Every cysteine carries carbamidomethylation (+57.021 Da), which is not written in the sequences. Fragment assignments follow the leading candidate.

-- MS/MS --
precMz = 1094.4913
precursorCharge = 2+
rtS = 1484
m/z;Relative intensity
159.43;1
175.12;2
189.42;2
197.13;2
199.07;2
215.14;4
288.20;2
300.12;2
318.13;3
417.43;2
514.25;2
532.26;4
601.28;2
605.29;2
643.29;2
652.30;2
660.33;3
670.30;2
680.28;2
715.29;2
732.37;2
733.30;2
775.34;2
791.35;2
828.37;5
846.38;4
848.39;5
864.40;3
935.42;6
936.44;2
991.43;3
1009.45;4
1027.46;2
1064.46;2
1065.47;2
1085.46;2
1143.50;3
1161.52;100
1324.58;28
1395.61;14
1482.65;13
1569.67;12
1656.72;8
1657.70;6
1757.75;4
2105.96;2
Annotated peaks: 175.12 y1 | 288.20 y2 | 660.33 y5 | 848.39 y7 | 935.42 y8 | 1064.46 y9 | 1161.52 y10 | 1324.58 y11 | 1395.61 y12 | 1482.65 y13 | 1569.67 y14 | 1656.72 y15 | 1757.75 y16 | 215.14 b2 | 532.26 b5 | 864.40 b9 | 1027.46 b10 | 1143.50 y10-H2O | 197.13 b2-H2O | 514.25 b5-H2O | 601.28 b6-H2O | 775.34 b8-H2O | 846.38 b9-H2O | 1009.45 b10-H2O | 300.12 internal TTD-H2O | 318.13 internal TTD | 1065.47 y9 isotope
Peptide: LTTDTSSSAYPESGMNEELR - 99%
Elemental formula: C89H142N24O38S
Monoisotopic mass: 2186.9638 Da
Share of listed intensity explained: 84%
Precursor neutral mass: 2186.968 Da
Residues whose order the peaks leave open: L1-T2, T3-D4, G14-M15, N16-E18

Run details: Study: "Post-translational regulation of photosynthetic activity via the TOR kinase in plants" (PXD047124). The sample under study is from Nicotiana benthamiana. Experimental condition: material: leaf; treatment: AZD-8055 (TOR inhibitor); dose: 10 µM. Protease: trypsin. Run on Q Exactive, fragmented with HCD.